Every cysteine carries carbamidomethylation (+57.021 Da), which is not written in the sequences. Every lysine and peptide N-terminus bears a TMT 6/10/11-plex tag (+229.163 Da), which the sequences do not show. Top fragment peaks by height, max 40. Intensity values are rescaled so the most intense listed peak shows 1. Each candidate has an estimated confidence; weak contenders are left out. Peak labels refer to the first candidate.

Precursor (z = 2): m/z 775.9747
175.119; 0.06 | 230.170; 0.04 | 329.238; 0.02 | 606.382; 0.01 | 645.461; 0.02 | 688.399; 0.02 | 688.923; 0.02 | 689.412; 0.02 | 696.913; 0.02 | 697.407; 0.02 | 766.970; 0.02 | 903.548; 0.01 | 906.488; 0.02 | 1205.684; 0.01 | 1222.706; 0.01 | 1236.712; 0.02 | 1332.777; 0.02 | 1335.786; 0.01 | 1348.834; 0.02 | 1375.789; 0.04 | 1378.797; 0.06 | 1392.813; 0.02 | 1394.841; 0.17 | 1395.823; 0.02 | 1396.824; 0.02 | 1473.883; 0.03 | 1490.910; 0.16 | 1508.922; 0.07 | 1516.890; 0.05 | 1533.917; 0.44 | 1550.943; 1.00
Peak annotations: 175.119 y1 | 645.461 y3 | 903.548 y5 | 1222.706 y7 | 329.238 b1 | 906.488 b5 | 688.923 b7++ | 1205.684 y7-NH3 | 766.970 precursor-H2O++ | 1550.943 precursor | 230.170 cleaved tag
Putative IDs: {"VYREELKR": "90%"}
Molecular formula: C64[13C]8H121N17[15N]2O18
Calculated mass: 1549.9346 Da
Error: +0.2 ppm
Bonds covered: 4 of 7
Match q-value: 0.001
Neutral mass: 1549.935 Da

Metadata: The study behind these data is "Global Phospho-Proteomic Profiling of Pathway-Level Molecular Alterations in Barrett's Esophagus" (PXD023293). Organism: Homo sapiens. Sample details: material: esophageal biopsy; multiplexed: Barrett's esophagus, paired adjacent normal and non-Barrett's control biopsies. The proteins underwent trypsin digestion. The measurements were made on Q Exactive HF-X. Fragment m/z values are singly charged equivalents where a charge could be assigned, and as recorded otherwise.